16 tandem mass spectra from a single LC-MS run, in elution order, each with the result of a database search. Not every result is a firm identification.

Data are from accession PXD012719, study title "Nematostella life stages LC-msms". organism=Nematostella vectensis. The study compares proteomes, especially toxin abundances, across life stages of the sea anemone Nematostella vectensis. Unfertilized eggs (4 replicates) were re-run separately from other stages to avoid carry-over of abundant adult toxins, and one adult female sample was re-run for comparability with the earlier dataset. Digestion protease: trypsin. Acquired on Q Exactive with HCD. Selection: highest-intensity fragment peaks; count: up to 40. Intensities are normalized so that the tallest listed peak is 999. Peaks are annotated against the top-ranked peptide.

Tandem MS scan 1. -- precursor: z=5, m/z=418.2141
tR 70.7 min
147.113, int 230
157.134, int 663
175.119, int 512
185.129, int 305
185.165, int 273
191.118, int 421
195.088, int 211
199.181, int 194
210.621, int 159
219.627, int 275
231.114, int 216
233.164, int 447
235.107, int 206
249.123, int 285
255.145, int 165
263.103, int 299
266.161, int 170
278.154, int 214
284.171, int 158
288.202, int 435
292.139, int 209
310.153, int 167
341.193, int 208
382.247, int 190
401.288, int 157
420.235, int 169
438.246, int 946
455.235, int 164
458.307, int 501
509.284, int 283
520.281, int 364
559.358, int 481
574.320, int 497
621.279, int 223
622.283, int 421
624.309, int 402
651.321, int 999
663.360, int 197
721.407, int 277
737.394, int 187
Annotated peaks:
- y_1, 147.113
- y_4^2, 219.627
- y_5^2, 255.145
- y_2-18, 266.161
- y_2, 284.171
- int PGH, 292.139
- y_3, 341.193
- y_4-18, 420.235
- y_4, 438.246
- y_5, 509.284
- y_6, 624.309
- y_7, 737.394
Peptide call: AAFDTDTKHFTLLDAPGHK picked at isotope +2 [0.90]
Calculated mass: 2084.0327 Da
Cleavages seen: 7 of 18
Order not shown by the fragments: A1-L12

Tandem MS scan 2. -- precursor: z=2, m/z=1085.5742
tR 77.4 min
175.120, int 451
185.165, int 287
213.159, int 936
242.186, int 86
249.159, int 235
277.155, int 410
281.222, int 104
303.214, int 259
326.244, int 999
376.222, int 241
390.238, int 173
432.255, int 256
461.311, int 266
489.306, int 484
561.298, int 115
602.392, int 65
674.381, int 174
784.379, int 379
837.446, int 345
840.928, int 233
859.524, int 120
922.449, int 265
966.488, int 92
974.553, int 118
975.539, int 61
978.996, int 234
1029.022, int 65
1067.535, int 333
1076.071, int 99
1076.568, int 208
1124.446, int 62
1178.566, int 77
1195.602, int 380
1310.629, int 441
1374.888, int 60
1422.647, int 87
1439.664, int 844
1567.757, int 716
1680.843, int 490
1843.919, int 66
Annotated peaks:
- y_1, 175.120
- a_2, 185.165
- b_2, 213.159
- int LK, 242.186
- int LY-28, 249.159
- int LY, 277.155
- y_2, 303.214
- b_3, 326.244
- int VLY, 376.222
- int LYL, 390.238
- y_3, 432.255
- a_4, 461.311
- b_4, 489.306
- y_4, 561.298
- b_5, 602.392
- y_5, 674.381
- y_12^2, 784.379
- y_6, 837.446
- y_13^2, 840.928
- b_7, 859.524
- y_14^2, 922.449
- y_7, 966.488
- b_8, 974.553
- y_15^2, 978.996
- y_8, 1067.535
- parent-18^2, 1076.071
- parent-17^2, 1076.568
- y_9-17, 1178.566
- y_9, 1195.602
- y_10, 1310.629
- y_11-17, 1422.647
- y_11, 1439.664
- y_12, 1567.757
- y_13, 1680.843
- y_14, 1843.919
Peptide call: IVLYLKEDQTEYLEEKR picked at isotope +1 [0.99]
Calculated mass: 2168.1365 Da
Cleavages seen: 15 of 16
Order not shown by the fragments: I1-V2

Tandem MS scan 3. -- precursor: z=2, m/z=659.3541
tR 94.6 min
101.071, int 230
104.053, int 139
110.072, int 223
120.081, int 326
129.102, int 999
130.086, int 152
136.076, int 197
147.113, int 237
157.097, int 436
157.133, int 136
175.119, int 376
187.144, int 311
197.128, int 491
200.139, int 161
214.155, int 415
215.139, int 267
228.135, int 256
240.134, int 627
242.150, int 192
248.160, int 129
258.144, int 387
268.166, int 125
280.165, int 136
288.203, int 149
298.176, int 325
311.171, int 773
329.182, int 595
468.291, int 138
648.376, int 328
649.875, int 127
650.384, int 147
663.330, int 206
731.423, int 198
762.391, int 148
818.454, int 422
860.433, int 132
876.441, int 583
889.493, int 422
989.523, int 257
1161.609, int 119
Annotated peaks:
- a_1, 129.102
- y_1-17, 130.086
- y_1, 147.113
- b_1, 157.097
- int IN-28, 200.139
- int IN, 228.135
- b_2-18, 240.134
- y_2, 248.160
- b_2, 258.144
- b_3-18, 311.171
- b_3, 329.182
- y_6, 663.330
- y_7, 762.391
- y_8, 876.441
- y_9, 989.523
- y_11, 1161.609
Peptide call: [Carbamyl]-ITAINVNDSVTK [0.90]
Calculated mass: 1316.6936 Da
Cleavages seen: 8 of 11
Species: Nematostella vectensis
Order not shown by the fragments: N7-V10

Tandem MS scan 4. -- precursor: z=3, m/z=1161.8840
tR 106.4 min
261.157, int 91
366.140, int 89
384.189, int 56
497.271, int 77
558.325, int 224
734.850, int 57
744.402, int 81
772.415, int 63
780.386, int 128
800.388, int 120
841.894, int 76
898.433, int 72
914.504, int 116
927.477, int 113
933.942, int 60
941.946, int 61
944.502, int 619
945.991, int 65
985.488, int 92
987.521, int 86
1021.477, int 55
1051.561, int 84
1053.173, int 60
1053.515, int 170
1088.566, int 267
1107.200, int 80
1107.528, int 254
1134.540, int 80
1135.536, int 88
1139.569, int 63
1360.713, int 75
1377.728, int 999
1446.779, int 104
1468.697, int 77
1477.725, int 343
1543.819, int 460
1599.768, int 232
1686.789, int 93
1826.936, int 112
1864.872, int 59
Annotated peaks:
- y_16^2, 800.388
- b_15^2, 841.894
- b_16^2, 898.433
- b_17^2, 941.946
- b_10, 1021.477
- y_10, 1088.566
- b_11, 1134.540
- b_11 13C, 1135.536
- y_16, 1599.768
- y_17, 1686.789
- b_17-18, 1864.872
Peptide call: FNGGGHLNHSIFWTNLSPNGGGEPTGELMEAIK picked at isotope +2 [0.50]; FN[Deamidated]GGGHLNHSIFWTNLSPNGGGEPTGELMEAIK picked at isotope +1 [0.05]

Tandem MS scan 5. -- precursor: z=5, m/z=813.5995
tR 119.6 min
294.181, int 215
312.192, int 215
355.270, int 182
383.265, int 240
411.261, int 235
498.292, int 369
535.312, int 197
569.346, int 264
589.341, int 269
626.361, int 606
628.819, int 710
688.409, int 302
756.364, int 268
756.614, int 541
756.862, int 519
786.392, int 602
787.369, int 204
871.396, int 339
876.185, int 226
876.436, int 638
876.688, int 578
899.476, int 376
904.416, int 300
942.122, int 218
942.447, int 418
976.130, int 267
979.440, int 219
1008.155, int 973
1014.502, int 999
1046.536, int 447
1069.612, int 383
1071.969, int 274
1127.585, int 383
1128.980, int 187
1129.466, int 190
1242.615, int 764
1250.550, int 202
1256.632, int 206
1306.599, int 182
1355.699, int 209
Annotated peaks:
- y_10^2, 535.312
- y_5, 589.341
- y_6, 688.409
- b_8, 787.369
- y_20^2, 1046.536
- y_10, 1069.612
Peptide call: TGGQAFPQC[Carbamidomethyl]VFDHWQVLPGDVHDLASMPGQVVANTRK picked at isotope +1 [0.55]

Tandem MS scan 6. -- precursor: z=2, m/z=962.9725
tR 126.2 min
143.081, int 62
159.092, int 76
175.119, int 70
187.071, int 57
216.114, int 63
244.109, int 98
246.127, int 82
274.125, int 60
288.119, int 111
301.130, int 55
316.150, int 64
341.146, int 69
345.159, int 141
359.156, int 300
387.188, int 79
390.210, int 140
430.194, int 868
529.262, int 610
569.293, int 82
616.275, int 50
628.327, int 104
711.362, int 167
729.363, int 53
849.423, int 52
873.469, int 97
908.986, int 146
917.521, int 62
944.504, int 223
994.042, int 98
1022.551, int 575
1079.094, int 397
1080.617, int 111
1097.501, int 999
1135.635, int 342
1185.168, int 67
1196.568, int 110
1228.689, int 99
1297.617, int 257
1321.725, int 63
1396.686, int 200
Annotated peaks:
- b_1, 143.081
- y_1, 175.119
- int DA, 187.071
- int TDA, 288.119
- b_3-18, 341.146
- b_3, 359.156
- int TDAV, 387.188
- y_3, 390.210
- b_4, 430.194
- b_5, 529.262
- b_6, 628.327
- b_7-18, 711.362
- y_9, 1097.501
- y_10, 1196.568
- y_11, 1297.617
- y_12, 1396.686
Peptide call: [Carbamyl]-VTDAVVTVPAYFNDSQR [0.90]
Calculated mass: 1923.9327 Da
Cleavages seen: 9 of 16
Order not shown by the fragments: T2-D3, P9-D14, S15-Q16

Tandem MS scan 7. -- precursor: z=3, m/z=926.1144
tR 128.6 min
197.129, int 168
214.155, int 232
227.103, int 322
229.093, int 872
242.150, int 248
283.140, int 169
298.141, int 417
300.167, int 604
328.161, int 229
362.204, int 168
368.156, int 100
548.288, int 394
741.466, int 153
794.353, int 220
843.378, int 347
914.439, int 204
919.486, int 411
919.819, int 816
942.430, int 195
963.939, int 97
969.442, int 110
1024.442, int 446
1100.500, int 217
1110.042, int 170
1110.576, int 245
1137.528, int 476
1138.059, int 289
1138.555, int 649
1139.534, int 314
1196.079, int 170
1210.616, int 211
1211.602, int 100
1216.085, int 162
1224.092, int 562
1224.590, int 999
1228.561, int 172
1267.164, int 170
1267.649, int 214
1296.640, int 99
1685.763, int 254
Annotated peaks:
- b_3, 229.093
- a_4, 300.167
- b_4, 328.161
- b_5-17, 368.156
- y_5, 548.288
- y_7, 794.353
- y_9, 1024.442
- y_21^2, 1110.042
- y_10, 1137.528
- y_22^2, 1138.555
- y_23^2, 1196.079
- y_24^2, 1224.590
- b_15, 1296.640
Peptide call: GGNVGDGGGAADRVIN[Deamidated]QVLTEMDGMNVK picked at isotope +1 [0.55]; GGNVGDGGGAADRVINQVLTEMDGMNVK picked at isotope +2 [0.25]; GGNVGDGGGAADRVINQ[Deamidated]VLTEMDGMNVK picked at isotope +1 [0.10]
Species: Nematostella vectensis

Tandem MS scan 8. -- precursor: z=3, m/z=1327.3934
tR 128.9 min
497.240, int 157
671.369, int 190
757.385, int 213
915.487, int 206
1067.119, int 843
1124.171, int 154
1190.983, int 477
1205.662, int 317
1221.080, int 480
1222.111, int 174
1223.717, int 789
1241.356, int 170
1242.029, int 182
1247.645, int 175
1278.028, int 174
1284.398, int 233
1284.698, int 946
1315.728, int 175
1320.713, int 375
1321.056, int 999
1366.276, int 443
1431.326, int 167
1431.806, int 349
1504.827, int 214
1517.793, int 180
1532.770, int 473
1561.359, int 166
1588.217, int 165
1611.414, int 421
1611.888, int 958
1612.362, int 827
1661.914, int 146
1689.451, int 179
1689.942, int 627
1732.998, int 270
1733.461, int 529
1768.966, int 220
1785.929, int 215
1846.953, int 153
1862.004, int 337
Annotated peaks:
- b_5-17, 497.240
- b_8, 757.385
- y_19^2, 1067.119
- y_22^2, 1223.717
- b_12, 1247.645
- parent-18^3, 1320.713
- parent-17^3, 1321.056
- y_25^2, 1366.276
- b_15, 1532.770
- y_29^2, 1611.414
- y_31^2, 1689.451
- y_31^2 13C, 1689.942
Peptide call: KEANASGVTLFEGLDSILPPSRPSGLPLRLPLQDVYK picked at isotope +2 [0.60]

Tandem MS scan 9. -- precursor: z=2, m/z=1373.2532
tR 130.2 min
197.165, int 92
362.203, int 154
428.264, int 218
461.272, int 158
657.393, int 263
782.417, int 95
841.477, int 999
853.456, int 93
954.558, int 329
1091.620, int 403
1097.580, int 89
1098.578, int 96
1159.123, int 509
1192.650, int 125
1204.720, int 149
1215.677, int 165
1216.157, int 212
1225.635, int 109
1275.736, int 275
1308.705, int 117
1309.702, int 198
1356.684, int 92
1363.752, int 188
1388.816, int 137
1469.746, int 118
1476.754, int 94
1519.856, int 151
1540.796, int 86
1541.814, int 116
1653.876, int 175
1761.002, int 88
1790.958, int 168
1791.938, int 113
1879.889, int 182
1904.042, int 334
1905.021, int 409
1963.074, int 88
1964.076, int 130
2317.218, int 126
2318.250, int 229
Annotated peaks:
- y_3, 362.203
- b_3, 428.264
- y_4, 461.272
- y_6, 657.393
- b_7, 782.417
- y_8, 841.477
- b_8, 853.456
- y_9, 954.558
- y_10, 1091.620
- b_10, 1097.580
- b_10 13C, 1098.578
- y_22^2, 1159.123
- y_11, 1204.720
- y_23^2, 1215.677
- b_11, 1225.635
- y_12, 1275.736
- y_24^2, 1308.705
- b_12, 1356.684
- parent-18^2, 1363.752
- y_13, 1388.816
- b_13, 1469.746
- y_14, 1519.856
- b_14, 1540.796
- b_15, 1653.876
- y_16, 1761.002
- b_16, 1790.958
- b_17, 1904.042
- y_18, 1963.074
- y_18 13C, 1964.076
- y_22, 2317.218
Peptide call: KWLPAGEAMLQMIAIHLPSPVVSQK picked at isotope +1 [0.99]
Calculated mass: 2743.4917 Da
Cleavages seen: 17 of 24
Species: Nematostella vectensis
Order not shown by the fragments: P4-E7, P18-S19, P20-V21, S23-K25

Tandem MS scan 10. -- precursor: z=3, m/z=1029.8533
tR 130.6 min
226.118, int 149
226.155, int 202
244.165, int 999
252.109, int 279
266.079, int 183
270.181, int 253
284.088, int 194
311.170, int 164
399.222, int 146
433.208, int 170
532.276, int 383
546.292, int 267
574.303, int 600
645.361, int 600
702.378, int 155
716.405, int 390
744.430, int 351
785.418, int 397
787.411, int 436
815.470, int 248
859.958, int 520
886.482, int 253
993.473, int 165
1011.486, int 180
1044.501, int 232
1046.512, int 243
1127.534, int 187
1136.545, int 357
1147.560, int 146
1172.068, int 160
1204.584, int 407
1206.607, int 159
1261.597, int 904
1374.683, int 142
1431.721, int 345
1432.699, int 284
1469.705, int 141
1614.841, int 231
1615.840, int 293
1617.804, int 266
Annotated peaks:
- int PQ, 226.118
- y_2-18, 226.155
- y_2, 244.165
- b_3, 270.181
- int AVLD, 399.222
- int DFVA, 433.208
- y_5, 574.303
- b_6, 645.361
- b_7, 744.430
- y_7, 787.411
- b_8, 815.470
- y_8, 886.482
- y_20^2, 1044.501
- y_9, 1046.512
- y_22-18^2, 1127.534
- y_22^2, 1136.545
- y_10, 1147.560
- y_23^2, 1172.068
- y_11, 1204.584
- y_12, 1261.597
- y_13, 1374.683
- y_14, 1431.721
- y_15, 1617.804
Peptide call: VAVLDFVAPSPQGSTWGIGGTC[Carbamidomethyl]VNVGC[Carbamidomethyl]IPK picked at isotope +1 [0.99]
Calculated mass: 3085.5365 Da
Cleavages seen: 16 of 29
Species: Nematostella vectensis
Order not shown by the fragments: V1-V3, L4-F6, P9-S10, P11-T15, N24-V25, G26-I28, P29-K30

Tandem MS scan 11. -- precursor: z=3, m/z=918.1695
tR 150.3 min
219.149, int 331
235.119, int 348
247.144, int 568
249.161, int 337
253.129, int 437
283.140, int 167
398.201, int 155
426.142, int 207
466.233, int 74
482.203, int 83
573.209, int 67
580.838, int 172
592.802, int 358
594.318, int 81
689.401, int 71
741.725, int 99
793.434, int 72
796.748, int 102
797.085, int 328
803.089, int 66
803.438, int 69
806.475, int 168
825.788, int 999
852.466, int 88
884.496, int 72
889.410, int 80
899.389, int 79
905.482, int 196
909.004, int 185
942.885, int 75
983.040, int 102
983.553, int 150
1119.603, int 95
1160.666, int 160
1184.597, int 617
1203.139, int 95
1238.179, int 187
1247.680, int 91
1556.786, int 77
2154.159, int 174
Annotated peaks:
- a_2, 249.161
- int PATQ, 398.201
- y_4, 466.233
- y_10^2, 592.802
- y_22^3, 793.434
- y_7-18, 803.438
- y_23^3, 825.788
- b_8-18, 852.466
- y_10, 1184.597
- y_23^2, 1238.179
- y_14, 1556.786
Peptide call: YLPPATQVVLLSATLPHEILEMTSK picked at isotope +1 [0.60]

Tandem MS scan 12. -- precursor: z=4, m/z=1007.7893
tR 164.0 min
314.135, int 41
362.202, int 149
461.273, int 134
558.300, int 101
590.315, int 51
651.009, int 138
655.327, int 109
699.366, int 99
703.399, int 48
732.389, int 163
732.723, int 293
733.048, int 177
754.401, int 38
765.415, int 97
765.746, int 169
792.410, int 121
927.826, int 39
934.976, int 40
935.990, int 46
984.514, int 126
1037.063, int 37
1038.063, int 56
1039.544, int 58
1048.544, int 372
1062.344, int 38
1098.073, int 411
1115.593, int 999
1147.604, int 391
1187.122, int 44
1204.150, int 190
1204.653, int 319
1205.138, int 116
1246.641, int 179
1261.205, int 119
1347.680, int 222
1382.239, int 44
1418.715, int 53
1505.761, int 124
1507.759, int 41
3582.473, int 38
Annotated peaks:
- int PTD, 314.135
- y_3, 362.202
- y_4, 461.273
- y_10^2, 558.300
- y_5, 590.315
- int PTDVLE, 655.327
- b_18^3, 699.366
- y_6, 703.399
- b_19^3, 732.389
- b_19^3 13C, 732.723
- b_20^3, 765.415
- b_20^3 13C, 765.746
- b_13^2, 792.410
- b_16^2, 934.976
- b_17^2, 984.514
- b_18-18^2, 1039.544
- b_18^2, 1048.544
- b_19^2, 1098.073
- y_10, 1115.593
- b_20^2, 1147.604
- b_21^2, 1204.150
- b_21^2 13C, 1204.653
- y_11, 1246.641
- y_12, 1347.680
- y_13, 1418.715
- y_14, 1505.761
Peptide call: GFKDQIYDVFTRLPTSVQVVLLSATMPTDVLEVTNK picked at isotope +3 [0.90]
Calculated mass: 4024.1231 Da
Cleavages seen: 16 of 35
Species: Nematostella vectensis
Order not shown by the fragments: G1-L13, P14-S16, P27-V30, T34-K36

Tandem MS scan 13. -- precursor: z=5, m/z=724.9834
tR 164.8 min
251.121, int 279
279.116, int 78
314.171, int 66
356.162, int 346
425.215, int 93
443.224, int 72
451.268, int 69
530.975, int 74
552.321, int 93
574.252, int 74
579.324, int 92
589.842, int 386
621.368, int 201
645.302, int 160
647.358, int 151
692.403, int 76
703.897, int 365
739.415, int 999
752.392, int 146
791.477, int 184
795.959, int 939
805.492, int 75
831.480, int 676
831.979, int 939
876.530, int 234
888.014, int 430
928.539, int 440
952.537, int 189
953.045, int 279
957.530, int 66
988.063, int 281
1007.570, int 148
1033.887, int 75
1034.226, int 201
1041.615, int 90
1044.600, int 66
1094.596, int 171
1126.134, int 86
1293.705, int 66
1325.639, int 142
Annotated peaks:
- int MF-28, 251.121
- int MF, 279.116
- int LAE, 314.171
- b_3-18, 356.162
- y_3, 451.268
- y_14^3, 530.975
- int KFYL, 552.321
- y_10^2, 589.842
- y_5, 621.368
- y_11^2, 647.358
- y_12^2, 703.897
- y_13^2, 739.415
- y_7, 791.477
- y_14^2, 795.959
- y_15^2, 831.480
- y_15^2 13C, 831.979
- y_16^2, 888.014
- y_8, 928.539
- y_17^2, 952.537
- y_17^2 13C, 953.045
- y_18^2, 988.063
- y_27^3, 1033.887
- y_27^3 13C, 1034.226
- y_9, 1041.615
- y_19^2, 1044.600
- y_20^2, 1126.134
- y_11, 1293.705
Peptide call: EIMFTEEDVKFYLAELALALDHLHGLGIIYR picked at isotope +1 [0.99]
Calculated mass: 3618.8796 Da
Cleavages seen: 17 of 30
Species: Nematostella vectensis
Order not shown by the fragments: E1-F4, T5-F11, G25-L26, G27-I28, I29-R31

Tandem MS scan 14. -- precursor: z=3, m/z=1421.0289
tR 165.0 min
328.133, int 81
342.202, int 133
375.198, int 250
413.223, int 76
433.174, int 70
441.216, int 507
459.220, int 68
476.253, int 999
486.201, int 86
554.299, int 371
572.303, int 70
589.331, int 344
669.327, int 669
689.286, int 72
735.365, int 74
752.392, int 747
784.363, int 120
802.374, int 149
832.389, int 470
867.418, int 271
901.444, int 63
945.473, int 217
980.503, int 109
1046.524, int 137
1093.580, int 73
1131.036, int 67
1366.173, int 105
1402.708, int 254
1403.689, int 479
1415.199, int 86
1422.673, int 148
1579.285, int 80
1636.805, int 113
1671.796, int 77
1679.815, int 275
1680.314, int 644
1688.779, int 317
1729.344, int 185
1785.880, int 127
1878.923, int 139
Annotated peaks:
- int VEL, 342.202
- b_4, 433.174
- y_4, 476.253
- b_5-18, 486.201
- b_7, 689.286
- b_8-18, 784.363
- b_8, 802.374
- b_9, 901.444
- y_24^2, 1415.199
- y_29^2, 1679.815
- y_29^2 13C, 1680.314
- y_14, 1688.779
- y_30^2, 1729.344
- y_31^2, 1785.880
Peptide call: SVMDAGQLVSDDLVVELIDDNLTKPEC[Carbamidomethyl]QNGWLLDGFPR picked at isotope +2 [0.60]

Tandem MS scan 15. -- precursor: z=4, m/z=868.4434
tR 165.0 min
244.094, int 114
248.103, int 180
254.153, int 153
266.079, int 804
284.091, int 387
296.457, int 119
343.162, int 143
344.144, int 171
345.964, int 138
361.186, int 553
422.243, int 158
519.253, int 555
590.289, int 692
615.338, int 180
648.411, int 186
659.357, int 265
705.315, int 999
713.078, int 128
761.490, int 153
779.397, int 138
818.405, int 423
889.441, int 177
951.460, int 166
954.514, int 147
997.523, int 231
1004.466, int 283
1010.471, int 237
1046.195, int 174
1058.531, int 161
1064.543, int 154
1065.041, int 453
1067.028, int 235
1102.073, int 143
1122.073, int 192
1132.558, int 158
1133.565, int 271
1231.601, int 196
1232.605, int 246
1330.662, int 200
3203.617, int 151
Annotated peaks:
- int QD, 244.094
- int VQD, 343.162
- y_3, 361.186
- b_4, 422.243
- y_5, 519.253
- y_6, 590.289
- b_6, 648.411
- y_7, 705.315
- b_7, 761.490
- y_8, 818.405
- y_9, 889.441
- y_10, 1004.466
- y_19^2, 1010.471
- y_20^2, 1067.028
- y_12, 1231.601
- y_12 13C, 1232.605
- y_13, 1330.662
Peptide call: NPPILLLDEATSALDTESEKVVQDALDAASEGR picked at isotope +3 [0.90]
Calculated mass: 3466.7315 Da
Cleavages seen: 14 of 32
Order not shown by the fragments: N1-I4, D8-A13, D15-K20, V22-Q23, A29-S30, E31-R33

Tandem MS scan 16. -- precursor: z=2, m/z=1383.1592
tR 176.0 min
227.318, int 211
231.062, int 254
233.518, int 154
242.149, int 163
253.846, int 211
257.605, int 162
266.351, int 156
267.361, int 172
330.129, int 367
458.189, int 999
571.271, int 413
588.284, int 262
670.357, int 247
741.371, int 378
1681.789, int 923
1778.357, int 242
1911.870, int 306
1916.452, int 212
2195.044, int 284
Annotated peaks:
- b_2, 231.062
- int QI, 242.149
- b_3, 330.129
- b_4, 458.189
- b_5, 571.271
- y_4, 588.284
- b_7, 741.371
- y_13, 1681.789
- y_15, 1911.870
- y_18, 2195.044
Peptide call: DDVQIVAIN[Deamidated]DPFIDLDYMVYMFK [0.90]
Calculated mass: 2764.3016 Da
Cleavages seen: 8 of 22
Species: Nematostella vectensis
Order not shown by the fragments: V6-A7, N9-D10, P11-V19, Y20-K23